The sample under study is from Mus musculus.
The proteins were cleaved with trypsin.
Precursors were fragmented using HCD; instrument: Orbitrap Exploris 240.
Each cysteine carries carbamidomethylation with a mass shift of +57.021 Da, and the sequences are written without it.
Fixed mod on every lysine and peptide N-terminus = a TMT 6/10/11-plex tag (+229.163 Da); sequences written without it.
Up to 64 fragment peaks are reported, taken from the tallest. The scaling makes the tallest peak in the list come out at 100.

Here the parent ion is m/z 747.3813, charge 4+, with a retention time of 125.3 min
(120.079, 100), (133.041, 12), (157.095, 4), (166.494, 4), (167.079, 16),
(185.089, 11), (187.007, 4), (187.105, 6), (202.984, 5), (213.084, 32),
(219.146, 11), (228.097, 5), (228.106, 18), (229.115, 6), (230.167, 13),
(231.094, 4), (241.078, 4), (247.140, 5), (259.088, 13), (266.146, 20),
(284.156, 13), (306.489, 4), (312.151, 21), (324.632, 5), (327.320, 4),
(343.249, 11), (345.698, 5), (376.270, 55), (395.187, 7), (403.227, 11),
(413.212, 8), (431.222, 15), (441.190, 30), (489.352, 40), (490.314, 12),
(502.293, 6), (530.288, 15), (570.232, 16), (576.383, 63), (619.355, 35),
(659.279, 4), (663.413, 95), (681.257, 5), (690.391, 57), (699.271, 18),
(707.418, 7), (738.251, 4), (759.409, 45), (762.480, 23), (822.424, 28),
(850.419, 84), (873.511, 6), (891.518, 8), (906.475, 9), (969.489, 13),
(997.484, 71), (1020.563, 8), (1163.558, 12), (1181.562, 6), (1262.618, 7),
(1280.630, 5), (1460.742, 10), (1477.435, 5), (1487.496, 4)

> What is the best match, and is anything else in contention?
{"IFEACFPSVFVPDVEEEVSSLK": "99%"}

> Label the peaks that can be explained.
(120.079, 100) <imm F>, (133.041, 12) <imm C(cam)>, (157.095, 4) <internal-PS-CO>, (166.494, 4) <none>, (167.079, 16) <internal-PS-H2O>,
(185.089, 11) <internal-PS>, (187.007, 4) <none>, (187.105, 6) <internal-SV>, (202.984, 5) <none>, (213.084, 32) <internal-PD>,
(219.146, 11) <internal-VF-CO>, (228.097, 5) <none>, (228.106, 18) <none>, (229.115, 6) <internal-VE>, (230.167, 13) <intact tag>,
(231.094, 4) <internal-EE-CO>, (241.078, 4) <internal-EE-H2O>, (247.140, 5) <internal-VF>, (259.088, 13) <internal-EE>, (266.146, 20) <internal-PSV-H2O>,
(284.156, 13) <internal-PSV>, (306.489, 4) <none>, (312.151, 21) <internal-VPD>, (324.632, 5) <none>, (327.320, 4) <none>,
(343.249, 11) <b1>, (345.698, 5) <none>, (376.270, 55) <y1>, (395.187, 7) <none>, (403.227, 11) <none>,
(413.212, 8) <none>, (431.222, 15) <internal-FPSV>, (441.190, 30) <internal-PDVE>, (489.352, 40) <y2>, (490.314, 12) <b2>,
(502.293, 6) <none>, (530.288, 15) <internal-PSVFV>, (570.232, 16) <internal-PDVEE>, (576.383, 63) <y3>, (619.355, 35) <b3>,
(659.279, 4) <none>, (663.413, 95) <y4>, (681.257, 5) <none>, (690.391, 57) <b4>, (699.271, 18) <internal-PDVEEE>,
(707.418, 7) <none>, (738.251, 4) <none>, (759.409, 45) <none>, (762.480, 23) <y5>, (822.424, 28) <a5>,
(850.419, 84) <b5>, (873.511, 6) <y6-H2O>, (891.518, 8) <y6>, (906.475, 9) <none>, (969.489, 13) <a6>,
(997.484, 71) <b6>, (1020.563, 8) <y7>, (1163.558, 12) <b8-H2O>, (1181.562, 6) <b8>, (1262.618, 7) <b9-H2O>,
(1280.630, 5) <b9>, (1460.742, 10) <y11>, (1477.435, 5) <none>, (1487.496, 4) <none>